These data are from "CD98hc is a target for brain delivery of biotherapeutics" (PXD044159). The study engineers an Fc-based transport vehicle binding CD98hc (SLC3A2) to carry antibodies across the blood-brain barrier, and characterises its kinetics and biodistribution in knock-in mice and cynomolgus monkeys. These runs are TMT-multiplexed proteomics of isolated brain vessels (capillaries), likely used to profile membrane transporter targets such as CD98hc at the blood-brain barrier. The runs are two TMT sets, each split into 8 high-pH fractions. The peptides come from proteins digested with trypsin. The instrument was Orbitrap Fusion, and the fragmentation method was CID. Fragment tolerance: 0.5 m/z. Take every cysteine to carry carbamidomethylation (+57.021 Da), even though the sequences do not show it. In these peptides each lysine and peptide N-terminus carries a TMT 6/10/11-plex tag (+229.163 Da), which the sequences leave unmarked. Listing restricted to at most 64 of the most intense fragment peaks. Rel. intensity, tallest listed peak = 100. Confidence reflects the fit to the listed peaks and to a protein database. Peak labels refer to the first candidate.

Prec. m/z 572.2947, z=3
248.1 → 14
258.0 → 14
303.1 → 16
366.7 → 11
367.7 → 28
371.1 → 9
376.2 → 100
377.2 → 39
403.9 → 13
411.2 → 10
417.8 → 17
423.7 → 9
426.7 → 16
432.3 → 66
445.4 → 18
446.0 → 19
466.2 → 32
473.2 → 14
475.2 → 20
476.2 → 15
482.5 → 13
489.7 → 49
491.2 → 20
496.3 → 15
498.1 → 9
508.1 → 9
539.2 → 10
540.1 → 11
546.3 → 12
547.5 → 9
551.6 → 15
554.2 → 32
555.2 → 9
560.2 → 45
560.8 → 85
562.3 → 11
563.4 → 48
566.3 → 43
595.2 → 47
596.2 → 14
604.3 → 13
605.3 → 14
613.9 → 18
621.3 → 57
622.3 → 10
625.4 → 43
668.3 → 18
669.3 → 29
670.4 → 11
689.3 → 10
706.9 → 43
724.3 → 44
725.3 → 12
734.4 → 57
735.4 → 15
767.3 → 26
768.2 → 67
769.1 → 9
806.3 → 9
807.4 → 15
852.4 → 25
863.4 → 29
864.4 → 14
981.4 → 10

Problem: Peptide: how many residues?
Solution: A total of 11 residues.

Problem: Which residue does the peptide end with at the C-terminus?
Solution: It is arginine (R).

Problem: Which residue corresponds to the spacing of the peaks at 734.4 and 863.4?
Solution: The match is glutamate (E): gap 129.0, residue mass 129.0.

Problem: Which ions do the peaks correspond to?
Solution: 303.1 = y2, 466.2 = y3, 595.2 = y4, 724.3 = y5, 852.4 = y6, 426.7 = y6++, 981.4 = y7, 491.2 = y7++, 604.3 = y9++, 508.1 = b2, 621.3 = b3, 734.4 = b4, 863.4 = b5, 432.3 = b5++, 496.3 = b6++, 560.8 = b7++, 625.4 = b8++, 706.9 = b9++, 566.3 = precursor-H2O+++, 596.2 = y4 isotope, 622.3 = b3 isotope, 725.3 = y5 isotope, 735.4 = b4 isotope, 864.4 = b5 isotope

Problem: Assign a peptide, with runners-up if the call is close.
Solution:
- MFILEQEEYQR (confidence 0.99)